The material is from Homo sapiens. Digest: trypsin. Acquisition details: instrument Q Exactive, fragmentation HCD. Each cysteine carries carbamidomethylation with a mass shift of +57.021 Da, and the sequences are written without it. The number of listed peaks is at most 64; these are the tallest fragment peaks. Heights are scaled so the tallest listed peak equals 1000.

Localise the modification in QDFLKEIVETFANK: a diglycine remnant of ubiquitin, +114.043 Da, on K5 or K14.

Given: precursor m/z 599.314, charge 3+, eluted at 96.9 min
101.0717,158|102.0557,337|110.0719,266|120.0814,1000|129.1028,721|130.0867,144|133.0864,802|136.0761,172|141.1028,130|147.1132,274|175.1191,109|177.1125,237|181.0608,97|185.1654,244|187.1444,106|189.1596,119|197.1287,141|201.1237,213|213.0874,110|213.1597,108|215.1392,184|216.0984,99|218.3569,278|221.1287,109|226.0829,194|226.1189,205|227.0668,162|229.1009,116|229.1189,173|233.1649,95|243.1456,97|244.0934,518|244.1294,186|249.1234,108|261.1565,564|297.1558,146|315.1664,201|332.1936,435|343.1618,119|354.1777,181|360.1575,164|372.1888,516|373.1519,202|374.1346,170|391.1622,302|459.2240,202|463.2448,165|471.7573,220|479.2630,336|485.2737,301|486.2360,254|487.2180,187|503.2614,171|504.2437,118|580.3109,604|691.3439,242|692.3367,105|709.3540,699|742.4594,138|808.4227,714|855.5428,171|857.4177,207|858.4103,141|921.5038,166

The modification lies on K5, hence QDFLK(+114.04)EIVETFANK. On the basis of y5 at 580.3109, y6 at 709.3540 and y7 at 808.4227, the site that fits is K5, not K14.

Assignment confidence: near certain
Interpreted peaks:
y1 147.1132
y2 261.1565
y3 332.1936
y4 479.2630
y5 580.3109
y6 709.3540
y7 808.4227
y8 921.5038
b2 244.0934
b3 391.1622
b4 504.2437
y1-H2O 129.1028
y1-NH3 130.0867
y2-H2O 243.1456
y2-NH3 244.1294
y3-NH3 315.1664
y6-H2O 691.3439
b2-H2O 226.0829
b2-NH3 227.0668
b3-H2O 373.1519
b3-NH3 374.1346
b4-H2O 486.2360
b4-NH3 487.2180
b6-H2O 857.4177
a1 101.0717
a2 216.0984
int IV-CO 185.1654
int VE-CO 201.1237
int IV 213.1597
int TF-CO 221.1287
int VE 229.1189
int TF 249.1234
int K(+114.04)E-H2O 354.1777
int K(+114.04)E 372.1888
int LK(+114.04)E 485.2737
imm(E) 102.0557
imm(F) 120.0814